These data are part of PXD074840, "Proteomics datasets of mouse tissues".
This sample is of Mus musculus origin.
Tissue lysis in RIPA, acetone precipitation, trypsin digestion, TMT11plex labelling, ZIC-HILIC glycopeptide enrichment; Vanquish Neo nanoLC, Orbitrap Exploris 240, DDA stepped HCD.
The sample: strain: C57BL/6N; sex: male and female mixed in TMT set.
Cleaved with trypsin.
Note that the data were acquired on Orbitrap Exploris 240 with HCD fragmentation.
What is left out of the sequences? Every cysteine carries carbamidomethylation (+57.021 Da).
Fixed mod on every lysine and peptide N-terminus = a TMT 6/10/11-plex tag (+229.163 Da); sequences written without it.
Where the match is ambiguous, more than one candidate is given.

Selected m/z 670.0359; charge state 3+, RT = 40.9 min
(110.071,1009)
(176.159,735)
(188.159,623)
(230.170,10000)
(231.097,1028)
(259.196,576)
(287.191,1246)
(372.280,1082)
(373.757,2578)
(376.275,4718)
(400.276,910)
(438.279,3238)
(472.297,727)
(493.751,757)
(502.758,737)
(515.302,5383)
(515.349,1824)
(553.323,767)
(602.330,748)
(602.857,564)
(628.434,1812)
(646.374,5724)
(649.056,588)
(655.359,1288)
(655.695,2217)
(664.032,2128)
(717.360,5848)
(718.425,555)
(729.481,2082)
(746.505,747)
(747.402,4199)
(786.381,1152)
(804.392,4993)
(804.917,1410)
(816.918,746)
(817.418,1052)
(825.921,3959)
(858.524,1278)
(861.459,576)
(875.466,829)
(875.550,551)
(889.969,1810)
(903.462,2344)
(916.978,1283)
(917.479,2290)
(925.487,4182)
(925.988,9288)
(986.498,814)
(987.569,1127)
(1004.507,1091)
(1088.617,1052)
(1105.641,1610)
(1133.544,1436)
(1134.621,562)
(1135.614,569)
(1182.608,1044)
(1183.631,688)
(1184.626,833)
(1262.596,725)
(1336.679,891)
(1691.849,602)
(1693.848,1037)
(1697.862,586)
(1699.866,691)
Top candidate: GLN(deam)SDSVTEETLRK
Probability: 99%
PTMs: deamidation on N3; Cleavages seen: 11 of 13; Organism: Mus musculus; Observed mass: 2007.086 Da; Order not fixed by the main ion series: T11-R13
Annotated peaks:
(110.071,1009) unassigned
(176.159,735) unassigned
(188.159,623) unassigned
(230.170,10000) cleaved tag
(231.097,1028) TE internal
(259.196,576) a1
(287.191,1246) b1
(372.280,1082) a2
(373.757,2578) y4++
(376.275,4718) y1
(400.276,910) b2
(438.279,3238) y5++
(472.297,727) unassigned
(493.751,757) unassigned
(502.758,737) unassigned
(515.302,5383) b3
(515.349,1824) y2-NH3
(553.323,767) y7++
(602.330,748) b4
(602.857,564) y8++
(628.434,1812) y3-NH3
(646.374,5724) y9++
(649.056,588) unassigned
(655.359,1288) unassigned
(655.695,2217) unassigned
(664.032,2128) p-H2O+++
(717.360,5848) b5
(718.425,555) unassigned
(729.481,2082) y4-NH3
(746.505,747) y4
(747.402,4199) y11++
(786.381,1152) b6-H2O
(804.392,4993) b6
(804.917,1410) y12++
(816.918,746) b13++
(817.418,1052) b13++ 13C
(825.921,3959) unassigned
(858.524,1278) y5-NH3
(861.459,576) y13++
(875.466,829) a7
(875.550,551) y5
(889.969,1810) unassigned
(903.462,2344) b7
(916.978,1283) unassigned
(917.479,2290) unassigned
(925.487,4182) unassigned
(925.988,9288) unassigned
(986.498,814) b8-H2O
(987.569,1127) y6-NH3
(1004.507,1091) b8
(1088.617,1052) y7-NH3
(1105.641,1610) y7
(1133.544,1436) b9
(1134.621,562) unassigned
(1135.614,569) unassigned
(1182.608,1044) unassigned
(1183.631,688) unassigned
(1184.626,833) unassigned
(1262.596,725) b10
(1336.679,891) unassigned
(1691.849,602) unassigned
(1693.848,1037) unassigned
(1697.862,586) unassigned
(1699.866,691) unassigned